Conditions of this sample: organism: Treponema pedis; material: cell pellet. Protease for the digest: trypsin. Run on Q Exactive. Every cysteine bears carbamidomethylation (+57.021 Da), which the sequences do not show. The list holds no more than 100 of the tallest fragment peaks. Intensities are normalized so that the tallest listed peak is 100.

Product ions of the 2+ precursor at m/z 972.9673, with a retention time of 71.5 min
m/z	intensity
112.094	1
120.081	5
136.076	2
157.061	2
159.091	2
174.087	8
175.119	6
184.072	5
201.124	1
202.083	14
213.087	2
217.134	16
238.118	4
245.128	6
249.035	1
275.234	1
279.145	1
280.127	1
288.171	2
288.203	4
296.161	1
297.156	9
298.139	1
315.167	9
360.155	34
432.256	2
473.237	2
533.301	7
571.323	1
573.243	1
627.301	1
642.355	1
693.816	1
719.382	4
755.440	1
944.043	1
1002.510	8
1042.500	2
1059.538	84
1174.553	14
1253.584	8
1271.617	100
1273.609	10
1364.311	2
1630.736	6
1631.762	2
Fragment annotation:
y1	175.12
y2	288.20
y4	432.26
y5	533.30
y6	719.38
y8	1002.51
y9	1059.54
y10	1174.55
y11	1271.62
y12^2+	693.82
y14	1630.74
b2	202.08
b3	315.17
y9-NH3	1042.50
y11-H2O	1253.58
y11-H2O^2+	627.30
b2-H2O	184.07
b3-H2O	297.16
b3-NH3	298.14
a2	174.09
internal SL	201.12
internal DP	213.09
internal PF-CO	217.13
internal PF	245.13
internal PFD	360.16
internal LPFD	473.24
F immonium	120.08
W immonium	159.09
Peptide call: NSLPFDPN[+0.9840]GPWWTSGLR
Est. probability: 99%
Formula: C90H125N23O26
Monoisotopic mass: 1943.9166 Da
Precursor mass error: +1.8 ppm
Share of listed intensity explained: 91%
Bond coverage: 12 of 16
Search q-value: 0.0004
Source protein: Serine hydroxymethyltransferase (glyA, S6A353)
Residues: 408-424
Order not fixed by the main ion series: N1-S2, P4-F5, P10-W11, S14-G15